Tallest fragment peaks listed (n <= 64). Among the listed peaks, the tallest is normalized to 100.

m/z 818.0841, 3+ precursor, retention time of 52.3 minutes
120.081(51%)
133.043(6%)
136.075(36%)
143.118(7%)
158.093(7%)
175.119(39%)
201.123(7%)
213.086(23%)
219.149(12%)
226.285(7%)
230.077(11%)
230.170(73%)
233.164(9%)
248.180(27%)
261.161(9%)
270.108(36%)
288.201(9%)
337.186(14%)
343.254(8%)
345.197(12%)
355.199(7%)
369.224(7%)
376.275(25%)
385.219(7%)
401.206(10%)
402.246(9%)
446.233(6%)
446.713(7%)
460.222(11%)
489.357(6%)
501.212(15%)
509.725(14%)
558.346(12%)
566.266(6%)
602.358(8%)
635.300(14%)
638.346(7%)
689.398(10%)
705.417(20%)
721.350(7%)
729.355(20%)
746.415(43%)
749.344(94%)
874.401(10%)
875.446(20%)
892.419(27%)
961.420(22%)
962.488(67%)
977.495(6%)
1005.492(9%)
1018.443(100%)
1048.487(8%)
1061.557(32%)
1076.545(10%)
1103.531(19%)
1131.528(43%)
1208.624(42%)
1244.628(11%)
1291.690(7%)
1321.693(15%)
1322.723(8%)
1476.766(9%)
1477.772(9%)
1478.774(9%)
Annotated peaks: imm. F = 120.081; imm. C(cam) = 133.043; y1-NH3 = 158.093; y1 = 175.119; internal-TV = 201.123; internal-PD = 213.086; intact tag = 230.170; internal-IF-CO = 233.164; internal-IF = 261.161; internal-PDG = 270.108; y2 = 288.201; y6++ = 345.197; y3-NH3 = 385.219; y3 = 402.246; y5 = 602.358; b4 = 635.300; y6 = 689.398; a5 = 721.350; y7 = 746.415; b5 = 749.344; y8 = 875.446; b7 = 961.420; y9 = 962.488; b8 = 1018.443; y10 = 1061.557; a9 = 1103.531; b9 = 1131.528; y11 = 1208.624; b10 = 1244.628; y12 = 1321.693
Likeliest peptide: (tmt)-SC(cam)GTNPDGIIFVSEGSTVNLR
Confidence: 99%
Molecular formula: C101[13C]4H171N28[15N]O36S
Monoisotopic mass: 2451.2267 Da
Explained intensity: 68%
Source protein: Metal transporter CNNM4 (CNNM4, Q6P4Q7)
Organism: Homo sapiens
Neutral mass: 2451.230 Da
Order not fixed by the main ion series: S1-T4, P6-D7, T17-V18

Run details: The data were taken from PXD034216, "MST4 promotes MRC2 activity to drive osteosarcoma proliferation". The origin of the sample is Homo sapiens. Sample conditions: strain: SaOS-2; material: osteosarcoma cells; tmt mix: MST4 overexpression and empty vector control, three replicates each. Proteolysis: trypsin. Instrument and fragmentation method: Orbitrap Fusion, HCD.